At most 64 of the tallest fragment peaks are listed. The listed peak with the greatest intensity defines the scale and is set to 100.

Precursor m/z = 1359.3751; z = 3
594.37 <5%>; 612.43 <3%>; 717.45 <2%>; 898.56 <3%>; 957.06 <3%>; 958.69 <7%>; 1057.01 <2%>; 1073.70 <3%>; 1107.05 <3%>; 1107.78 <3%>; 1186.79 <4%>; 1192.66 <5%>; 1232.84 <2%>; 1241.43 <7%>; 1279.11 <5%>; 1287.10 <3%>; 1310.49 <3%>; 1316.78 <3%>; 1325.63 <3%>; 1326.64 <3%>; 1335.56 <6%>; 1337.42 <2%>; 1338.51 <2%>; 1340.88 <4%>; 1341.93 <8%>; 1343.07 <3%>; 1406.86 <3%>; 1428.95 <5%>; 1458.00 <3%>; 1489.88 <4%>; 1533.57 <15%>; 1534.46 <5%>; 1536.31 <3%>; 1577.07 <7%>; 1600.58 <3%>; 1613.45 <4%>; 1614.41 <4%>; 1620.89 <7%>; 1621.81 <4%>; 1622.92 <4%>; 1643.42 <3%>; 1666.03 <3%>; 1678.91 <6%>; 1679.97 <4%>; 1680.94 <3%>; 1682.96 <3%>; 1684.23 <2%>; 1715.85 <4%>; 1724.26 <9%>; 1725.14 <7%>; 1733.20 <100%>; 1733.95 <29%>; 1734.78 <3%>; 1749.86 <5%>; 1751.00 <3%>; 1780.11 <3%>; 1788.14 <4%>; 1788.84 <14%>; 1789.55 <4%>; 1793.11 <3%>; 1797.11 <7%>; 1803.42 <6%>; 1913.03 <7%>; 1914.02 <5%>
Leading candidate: EILKQPQSSPLSVEEQVASLYAGTNGYLDKLEVSQVR
Confidence in the match: 0.90
Chemical formula: C179H291N47O61 | Theoretical neutral mass: 4075.1114 Da | Error: -1.9 ppm | Protein: ATP synthase subunit alpha, chloroplastic (atpA, P26526) | Location: 419-455 | Protein's organism: Chlamydomonas reinhardtii | Observed mass: 4075.103 Da
Peak annotations:
mz,ion
717.45,y6
958.69,y8
1186.79,y10
1406.86,y12
1678.91,y15
1749.86,y16
1913.03,y17
1057.01,y19++
1533.57,y28++
1577.07,y29++
1733.20,y32++
1797.11,y33++
612.43,b5
1666.03,b15
1788.84,y33-NH3++
1724.26,y32-H2O++ or y32-NH3++
1679.97,y15 isotope
1751.00,y16 isotope
1914.02,y17 isotope

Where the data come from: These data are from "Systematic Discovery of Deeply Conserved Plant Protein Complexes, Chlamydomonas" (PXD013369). The origin of the sample is Chlamydomonas reinhardtii. Recorded for this sample: run type: fraction series; material: whole cells; fraction: 50. Protein digestion was performed with trypsin. Fragmentation by CID. Expect fragment mass errors of up to 0.5 m/z.